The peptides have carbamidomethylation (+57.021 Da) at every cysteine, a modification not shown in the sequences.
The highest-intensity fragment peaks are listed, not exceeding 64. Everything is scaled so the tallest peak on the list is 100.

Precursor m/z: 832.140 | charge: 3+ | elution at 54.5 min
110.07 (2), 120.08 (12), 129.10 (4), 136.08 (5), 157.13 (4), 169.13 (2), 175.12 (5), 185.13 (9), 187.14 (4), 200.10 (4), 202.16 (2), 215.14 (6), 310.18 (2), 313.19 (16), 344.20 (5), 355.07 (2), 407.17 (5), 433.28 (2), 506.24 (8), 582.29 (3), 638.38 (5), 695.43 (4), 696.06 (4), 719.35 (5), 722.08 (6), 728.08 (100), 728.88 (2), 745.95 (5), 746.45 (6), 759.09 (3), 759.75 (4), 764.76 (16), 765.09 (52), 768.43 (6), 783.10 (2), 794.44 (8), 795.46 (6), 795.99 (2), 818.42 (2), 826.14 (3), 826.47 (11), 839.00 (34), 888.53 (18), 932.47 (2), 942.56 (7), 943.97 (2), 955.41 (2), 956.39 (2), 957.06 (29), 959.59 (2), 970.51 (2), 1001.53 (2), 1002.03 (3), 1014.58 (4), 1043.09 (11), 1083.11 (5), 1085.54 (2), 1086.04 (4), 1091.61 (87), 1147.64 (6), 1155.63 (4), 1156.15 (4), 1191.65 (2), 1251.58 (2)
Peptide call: IAQPGDHVSVTGIFLPILRTGFR
Match probability: 0.99
Formula: C115H184N32O30
Share of listed intensity explained: 71%
Taxon: Homo sapiens
Observed mass: 2493.398 Da
Order taken from the database: S9-V10, G12-L15, P16-F22
Annotated peaks: 728.08 [y20+++], 1091.61 [y20++], 839.00 [y15++], 957.06 [y17++], 888.53 [y16++], 313.19 [b3], 120.08 [immonium F], 826.47 [precursor-NH3+++], 1043.09 [y19++], 185.13 [b2], 794.44 [y22+++], 506.24 [internal PGDHV], 942.56 [y8-NH3], 746.45 [y13++ iso1], 175.12 [y1], 1083.11 [y20-NH3++], 407.17 [internal PGDH], 745.95 [y13++], 719.35 [b7], 157.13 [a2], 1014.58 [y18++], 200.10 [internal AQ], 695.43 [y12++], 1155.63 [y21++], 826.14 [precursor-H2O+++], 582.29 [b6], 110.07 [immonium H], 818.42 [b8], 959.59 [y8]

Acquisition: The analysed material came from Homo sapiens. Digestion enzyme: trypsin. Fragmentation | HCD.